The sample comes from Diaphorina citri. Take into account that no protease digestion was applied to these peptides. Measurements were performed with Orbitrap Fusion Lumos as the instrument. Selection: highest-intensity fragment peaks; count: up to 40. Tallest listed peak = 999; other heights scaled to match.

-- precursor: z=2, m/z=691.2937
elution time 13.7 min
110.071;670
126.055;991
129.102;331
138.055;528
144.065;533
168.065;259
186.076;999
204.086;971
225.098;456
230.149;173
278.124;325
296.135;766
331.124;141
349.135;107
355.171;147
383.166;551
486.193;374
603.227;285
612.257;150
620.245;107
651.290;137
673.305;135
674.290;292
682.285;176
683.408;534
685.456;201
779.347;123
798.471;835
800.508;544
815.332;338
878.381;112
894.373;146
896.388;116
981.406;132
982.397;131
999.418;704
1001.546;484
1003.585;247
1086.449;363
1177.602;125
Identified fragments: 349.135 y3, 486.193 y4, 815.332 y7, 999.418 y9, 1086.449 y10, 612.257 y11^2, 296.135 b3, 383.166 b4, 896.388 b9, 331.124 y3-H2O, 981.406 y9-H2O, 982.397 y9-NH3, 278.124 b3-H2O, 878.381 b9-H2O, 355.171 a4, 682.285 precursor-H2O^2, 651.290 internal PSPTMH, 110.071 imm. H
Possible sequences:
1. SAHSPSPTMHQDS (firm)
Chemical formula: C55H84N18O22S
Theoretical neutral mass: 1380.5728 Da
Error: +0.0 ppm
Protein match: Microtubule-associated protein (LOC103508001, A0A1S4EA97)
Organism: Diaphorina citri